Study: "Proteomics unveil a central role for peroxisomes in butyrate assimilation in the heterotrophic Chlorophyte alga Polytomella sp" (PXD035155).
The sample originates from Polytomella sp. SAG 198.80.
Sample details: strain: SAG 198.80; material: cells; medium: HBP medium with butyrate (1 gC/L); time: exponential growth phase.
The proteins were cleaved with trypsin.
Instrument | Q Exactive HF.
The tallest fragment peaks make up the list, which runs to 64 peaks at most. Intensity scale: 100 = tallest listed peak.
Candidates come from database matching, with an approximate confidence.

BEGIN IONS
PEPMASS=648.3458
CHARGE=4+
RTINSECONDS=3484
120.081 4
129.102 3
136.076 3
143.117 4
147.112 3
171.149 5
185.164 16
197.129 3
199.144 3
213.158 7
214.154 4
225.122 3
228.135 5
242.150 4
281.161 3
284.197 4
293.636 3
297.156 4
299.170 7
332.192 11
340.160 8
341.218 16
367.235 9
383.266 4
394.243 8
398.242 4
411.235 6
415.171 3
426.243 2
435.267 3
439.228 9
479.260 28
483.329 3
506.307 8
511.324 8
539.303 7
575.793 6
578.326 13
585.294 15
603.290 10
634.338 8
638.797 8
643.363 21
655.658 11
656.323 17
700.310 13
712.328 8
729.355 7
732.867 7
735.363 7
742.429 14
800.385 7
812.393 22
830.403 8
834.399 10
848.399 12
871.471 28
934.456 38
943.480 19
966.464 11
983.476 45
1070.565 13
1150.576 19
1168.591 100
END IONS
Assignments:
120.081	F immonium
129.102	y1-18
147.112	y1
185.164	a2
213.158	b2
228.135	int(GAV)
284.197	int(IGI)
299.170	int(QIG)
332.192	y3
340.160	int(PGGGA)
341.218	b3
398.242	int(VQIG)
439.228	int(PGGGAV)
479.260	y4
483.329	a5
511.324	b5
575.793	y10-18(2+)
578.326	y5
634.338	y11(2+)
812.393	y7-18
830.403	y7
1150.576	y10-18
1168.591	y10
Best match: LVQIGIPGGGAVM[Oxidation]NVPLQDLVFGQK + an aluminium ion in place of three protons (+23.958 Da) (site open)
Conf.: very low, 30%
Alternatives: LVQIGIP[Oxidation]GGGAVMNVPLQDLVFGQK, carrying an aluminium ion in place of three protons (+23.958 Da) at an undetermined site (very low, 5%)
These differ only in where the modification sits.
Observed mass: 2589.354 Da